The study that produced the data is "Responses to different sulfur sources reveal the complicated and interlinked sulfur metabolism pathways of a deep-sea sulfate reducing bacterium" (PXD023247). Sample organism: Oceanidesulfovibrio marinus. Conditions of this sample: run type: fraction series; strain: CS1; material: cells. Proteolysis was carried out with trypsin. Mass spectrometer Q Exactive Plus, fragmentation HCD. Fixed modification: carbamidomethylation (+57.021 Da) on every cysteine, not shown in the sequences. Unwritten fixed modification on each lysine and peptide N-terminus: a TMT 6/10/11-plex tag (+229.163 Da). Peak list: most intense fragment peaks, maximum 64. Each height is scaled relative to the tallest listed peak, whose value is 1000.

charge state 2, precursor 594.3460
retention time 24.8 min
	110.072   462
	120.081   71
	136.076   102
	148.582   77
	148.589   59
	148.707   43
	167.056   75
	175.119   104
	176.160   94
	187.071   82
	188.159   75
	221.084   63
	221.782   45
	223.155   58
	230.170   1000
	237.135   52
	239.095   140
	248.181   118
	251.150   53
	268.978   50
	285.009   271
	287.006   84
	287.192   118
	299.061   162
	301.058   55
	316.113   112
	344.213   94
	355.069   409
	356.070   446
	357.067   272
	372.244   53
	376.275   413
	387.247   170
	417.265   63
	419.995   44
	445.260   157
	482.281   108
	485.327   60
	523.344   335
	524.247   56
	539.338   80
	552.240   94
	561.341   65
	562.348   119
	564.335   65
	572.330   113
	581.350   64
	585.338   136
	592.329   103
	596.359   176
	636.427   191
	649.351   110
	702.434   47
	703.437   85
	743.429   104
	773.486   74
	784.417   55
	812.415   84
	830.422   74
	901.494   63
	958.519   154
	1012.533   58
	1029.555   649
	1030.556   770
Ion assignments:
ion	m/z
y1 +K	376.28
y2 +Y	539.34
y3 +G	596.36
y4 +F	743.43
y6 +GT	901.49
b1 +G	287.19
b2 +G	344.21
b3 +T	445.26
b4 +F	592.33
b5 +G	649.35
b6 +Y	812.42
a3	417.27
a4	564.34
a6	784.42
parent-H2O++	585.34
F immonium	120.08
Y immonium	136.08
cleaved tag	230.17
Top hit: GGTFGYK
Chance of being right: 99%
Modified residues: only the fixed ones
Chemical formula: C50[13C]8H88N10[15N]2O14
Monoisotopic mass: 1186.6752 Da
Precursor mass error: +1.9 ppm
Matched intensity: 30%
Bonds covered: 6 of 6
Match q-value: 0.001
Measured neutral mass: 1186.677 Da
Residues whose order the peaks leave open: none